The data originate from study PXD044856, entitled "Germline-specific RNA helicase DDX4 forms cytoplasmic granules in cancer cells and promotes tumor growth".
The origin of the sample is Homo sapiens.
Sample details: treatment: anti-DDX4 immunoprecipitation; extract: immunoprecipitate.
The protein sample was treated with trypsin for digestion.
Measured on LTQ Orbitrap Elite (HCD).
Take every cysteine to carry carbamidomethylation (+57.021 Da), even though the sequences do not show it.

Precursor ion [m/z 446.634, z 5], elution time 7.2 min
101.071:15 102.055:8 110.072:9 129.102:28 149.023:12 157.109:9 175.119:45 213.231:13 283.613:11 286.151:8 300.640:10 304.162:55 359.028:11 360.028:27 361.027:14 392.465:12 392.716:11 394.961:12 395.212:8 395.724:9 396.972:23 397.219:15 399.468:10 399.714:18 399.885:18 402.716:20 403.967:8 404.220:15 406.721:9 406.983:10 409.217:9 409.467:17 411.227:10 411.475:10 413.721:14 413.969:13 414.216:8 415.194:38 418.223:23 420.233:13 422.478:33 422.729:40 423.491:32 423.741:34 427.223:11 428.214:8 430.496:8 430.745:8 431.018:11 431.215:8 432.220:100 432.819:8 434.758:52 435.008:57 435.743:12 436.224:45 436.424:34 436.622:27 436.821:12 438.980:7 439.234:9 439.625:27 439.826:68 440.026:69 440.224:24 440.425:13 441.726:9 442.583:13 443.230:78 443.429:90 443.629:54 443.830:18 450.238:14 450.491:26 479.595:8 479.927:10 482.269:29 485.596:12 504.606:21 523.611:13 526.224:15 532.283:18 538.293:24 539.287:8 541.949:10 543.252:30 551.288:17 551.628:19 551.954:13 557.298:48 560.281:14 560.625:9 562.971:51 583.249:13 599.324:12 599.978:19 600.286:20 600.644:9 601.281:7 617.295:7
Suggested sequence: RPRPPCAKPHKEGTGQQER
Est. probability: 0.99
Modified residues: only the fixed ones; Formula: C92H153N35O28S; Theoretical neutral mass: 2228.1345 Da
Annotated peaks:
101.071  immonium Q
102.055  immonium E
110.072  immonium H
157.109  y1-H2O
175.119  y1
286.151  y2-H2O
300.640  y5-NH3 2+
304.162  y2
399.885  b10 3+
409.217  b7-H2O 2+
414.216  y3-H2O
415.194  y3-NH3
418.223  b7 2+
432.220  y3
442.583  b11 3+
443.230  precursor-NH3 5+
443.429  precursor-NH3 5+ iso1
443.629  precursor-NH3 5+ iso2
443.830  precursor-NH3 5+ iso3
482.269  b8 2+
485.596  b12 3+
504.606  b13 3+
538.293  b14 3+
543.252  y4-NH3
557.298  b15 3+
560.281  y4
599.324  b10 2+
599.978  b16 3+
617.295  y5